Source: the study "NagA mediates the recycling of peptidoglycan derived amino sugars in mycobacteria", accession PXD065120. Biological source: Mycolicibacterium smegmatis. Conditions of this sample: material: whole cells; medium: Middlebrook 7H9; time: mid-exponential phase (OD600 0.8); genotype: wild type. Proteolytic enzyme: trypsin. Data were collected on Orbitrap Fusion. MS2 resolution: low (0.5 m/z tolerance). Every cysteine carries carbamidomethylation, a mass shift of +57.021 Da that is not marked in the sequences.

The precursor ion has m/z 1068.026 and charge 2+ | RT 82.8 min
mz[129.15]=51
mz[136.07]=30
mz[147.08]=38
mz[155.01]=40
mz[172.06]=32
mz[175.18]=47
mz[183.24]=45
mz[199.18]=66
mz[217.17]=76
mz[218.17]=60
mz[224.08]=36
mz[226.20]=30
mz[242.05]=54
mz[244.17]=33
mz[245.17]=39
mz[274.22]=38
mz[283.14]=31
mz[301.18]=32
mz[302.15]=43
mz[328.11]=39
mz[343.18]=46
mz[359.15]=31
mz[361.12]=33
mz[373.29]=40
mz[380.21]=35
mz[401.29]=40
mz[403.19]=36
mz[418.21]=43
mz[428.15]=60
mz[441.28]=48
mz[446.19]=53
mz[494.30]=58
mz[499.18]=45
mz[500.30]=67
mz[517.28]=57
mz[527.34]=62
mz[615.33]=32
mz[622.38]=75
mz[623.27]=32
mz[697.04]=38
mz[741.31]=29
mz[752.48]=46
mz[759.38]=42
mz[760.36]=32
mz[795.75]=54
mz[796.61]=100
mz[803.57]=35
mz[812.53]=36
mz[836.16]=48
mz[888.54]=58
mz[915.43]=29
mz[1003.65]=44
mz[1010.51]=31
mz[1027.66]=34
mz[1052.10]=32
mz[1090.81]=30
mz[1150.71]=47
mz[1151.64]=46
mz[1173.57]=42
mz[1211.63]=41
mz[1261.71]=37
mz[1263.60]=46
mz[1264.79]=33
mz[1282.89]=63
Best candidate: VGSGPFPTELFDEHGAYLAK (confidence 99%)
PTMs: none
Molecular formula: C99H143N23O30
Theoretical neutral mass: 2134.0371 Da
Explained intensity: 29%
Backbone bonds with an ion: 12 of 19
Protein match: Adenylosuccinate synthetase (purA, A0QQH7)
Protein positions: 273-292
Protein's organism: Mycolicibacterium smegmatis
Observed mass: 2134.037 Da
Order not shown by the fragments: V1-S3, P5-T8, G15-A16, Y17-L18
Assignments:
mz[129.15]=51 a2
mz[136.07]=30 Y immonium
mz[147.08]=38 y1
mz[155.01]=40 unknown
mz[172.06]=32 unknown
mz[175.18]=47 unknown
mz[183.24]=45 unknown
mz[199.18]=66 unknown
mz[217.17]=76 unknown
mz[218.17]=60 y2
mz[224.08]=36 unknown
mz[226.20]=30 unknown
mz[242.05]=54 unknown
mz[244.17]=33 b3
mz[245.17]=39 unknown
mz[274.22]=38 unknown
mz[283.14]=31 b4-H2O
mz[301.18]=32 b4
mz[302.15]=43 unknown
mz[328.11]=39 unknown
mz[343.18]=46 unknown
mz[359.15]=31 unknown
mz[361.12]=33 unknown
mz[373.29]=40 unknown
mz[380.21]=35 b5-H2O
mz[401.29]=40 unknown
mz[403.19]=36 unknown
mz[418.21]=43 unknown
mz[428.15]=60 unknown
mz[441.28]=48 unknown
mz[446.19]=53 unknown
mz[494.30]=58 y4
mz[499.18]=45 unknown
mz[500.30]=67 unknown
mz[517.28]=57 unknown
mz[527.34]=62 unknown
mz[615.33]=32 unknown
mz[622.38]=75 y6
mz[623.27]=32 y6 M+1
mz[697.04]=38 y12^2
mz[741.31]=29 y7-H2O
mz[752.48]=46 unknown
mz[759.38]=42 y7
mz[760.36]=32 unknown
mz[795.75]=54 unknown
mz[796.61]=100 unknown
mz[803.57]=35 unknown
mz[812.53]=36 unknown
mz[836.16]=48 unknown
mz[888.54]=58 y8
mz[915.43]=29 unknown
mz[1003.65]=44 y9
mz[1010.51]=31 unknown
mz[1027.66]=34 unknown
mz[1052.10]=32 unknown
mz[1090.81]=30 unknown
mz[1150.71]=47 y10
mz[1151.64]=46 unknown
mz[1173.57]=42 unknown
mz[1211.63]=41 unknown
mz[1261.71]=37 unknown
mz[1263.60]=46 y11
mz[1264.79]=33 y11 M+1
mz[1282.89]=63 unknown